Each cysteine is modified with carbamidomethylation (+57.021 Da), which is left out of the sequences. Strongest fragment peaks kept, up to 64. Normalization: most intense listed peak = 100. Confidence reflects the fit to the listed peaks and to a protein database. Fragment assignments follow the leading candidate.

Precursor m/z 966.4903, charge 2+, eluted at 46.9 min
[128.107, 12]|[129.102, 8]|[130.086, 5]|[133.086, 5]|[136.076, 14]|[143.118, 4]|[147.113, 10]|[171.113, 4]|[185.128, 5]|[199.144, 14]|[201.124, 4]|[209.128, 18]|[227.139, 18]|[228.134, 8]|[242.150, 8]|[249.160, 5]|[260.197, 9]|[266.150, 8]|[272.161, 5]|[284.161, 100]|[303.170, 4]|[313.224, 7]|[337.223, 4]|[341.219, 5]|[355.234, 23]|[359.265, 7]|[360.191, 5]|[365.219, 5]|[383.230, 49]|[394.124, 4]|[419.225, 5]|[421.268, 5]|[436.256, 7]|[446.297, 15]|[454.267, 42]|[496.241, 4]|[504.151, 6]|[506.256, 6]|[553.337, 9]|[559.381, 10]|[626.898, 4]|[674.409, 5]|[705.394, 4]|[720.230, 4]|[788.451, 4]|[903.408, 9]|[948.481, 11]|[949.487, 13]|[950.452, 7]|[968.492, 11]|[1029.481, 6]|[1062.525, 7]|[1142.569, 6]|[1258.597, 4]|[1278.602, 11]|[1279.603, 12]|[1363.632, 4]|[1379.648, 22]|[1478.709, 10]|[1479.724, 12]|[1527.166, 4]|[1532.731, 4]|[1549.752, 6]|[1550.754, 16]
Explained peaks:
  147.11 y1
  260.20 y2
  359.27 y3
  446.30 y4
  559.38 y5
  674.41 y6
  788.45 y7
  948.48 y8
  1062.53 y9
  1278.60 y11
  1379.65 y12
  1478.71 y13
  1549.75 y14
  227.14 b2
  284.16 b3
  383.23 b4
  454.27 b5
  553.34 b6
  129.10 y1-H2O
  130.09 y1-NH3
  1532.73 y14-NH3
  209.13 b2-H2O
  266.15 b3-H2O
  365.22 b4-H2O
  436.26 b5-H2O
  128.11 a1
  199.14 a2
  355.23 a4
  143.12 int VA-CO
  171.11 int VA
  201.12 int VT
  228.13 int AGV
  272.16 int AVT
  504.15 int NCND
  949.49 y8 iso1
  1279.60 y11 iso1
  1479.72 y13 iso1
Putative peptide: [+42.0106]-IAGVAVTSENCNDLSVIK
Probability correct: 0.85
Molecular formula: C81H138N22O30S
Explained intensity: 76%
Cleavages seen: 15 of 17
Precursor neutral mass: 1930.966 Da
Residues whose order the peaks leave open: I1-A2, S8-E9

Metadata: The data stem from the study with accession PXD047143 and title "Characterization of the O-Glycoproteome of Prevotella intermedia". Sample from Prevotella intermedia ATCC 25611 = DSM 20706. The sample: strain: ATCC 25611. Enzyme: trypsin. These spectra were measured on Orbitrap Fusion Lumos.